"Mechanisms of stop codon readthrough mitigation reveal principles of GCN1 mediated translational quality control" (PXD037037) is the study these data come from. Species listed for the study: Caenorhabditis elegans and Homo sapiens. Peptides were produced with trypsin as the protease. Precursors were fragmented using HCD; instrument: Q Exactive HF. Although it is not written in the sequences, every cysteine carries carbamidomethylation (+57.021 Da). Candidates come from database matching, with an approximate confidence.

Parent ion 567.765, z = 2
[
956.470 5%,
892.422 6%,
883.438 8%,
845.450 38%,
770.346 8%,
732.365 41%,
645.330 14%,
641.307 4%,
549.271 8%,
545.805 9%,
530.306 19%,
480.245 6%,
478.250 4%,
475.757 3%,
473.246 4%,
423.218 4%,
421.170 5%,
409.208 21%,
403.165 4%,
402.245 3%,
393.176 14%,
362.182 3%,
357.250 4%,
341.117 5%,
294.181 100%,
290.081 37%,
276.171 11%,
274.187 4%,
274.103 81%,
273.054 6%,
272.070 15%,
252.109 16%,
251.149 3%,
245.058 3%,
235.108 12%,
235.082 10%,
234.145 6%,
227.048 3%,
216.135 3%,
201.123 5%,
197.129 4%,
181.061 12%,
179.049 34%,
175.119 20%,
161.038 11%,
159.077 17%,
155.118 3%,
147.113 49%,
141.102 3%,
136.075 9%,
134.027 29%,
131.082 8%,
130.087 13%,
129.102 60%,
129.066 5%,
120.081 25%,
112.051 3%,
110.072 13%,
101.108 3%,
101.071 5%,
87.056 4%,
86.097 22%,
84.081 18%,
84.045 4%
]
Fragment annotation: 84.045 -> immonium Q-NH3, 86.097 -> immonium L/I, 101.071 -> immonium Q, 175.119 -> y1, 272.070 -> b2-H2O, 273.054 -> b2-NH3, 274.187 -> y2, 290.081 -> b2, 402.245 -> y3, 403.165 -> b3, 530.306 -> y4, 645.330 -> y5, 732.365 -> y6, 845.450 -> y7, 956.470 -> y8-H2O
Peptide: CQ[Deamidated]LSDQQVR
Estimated confidence: near certain
Modifications: deamidation on Q2 | Theoretical neutral mass: 1133.5135 Da | Matched intensity: 26% | Backbone bonds with an ion: 7 of 8 | From protein: MICOS complex subunit MIC60-1 (immt-1, Q22505) | Protein positions: 347-355 | Species: Caenorhabditis elegans | Neutral mass: 1133.515 Da | Order not shown by the fragments: C1-Q2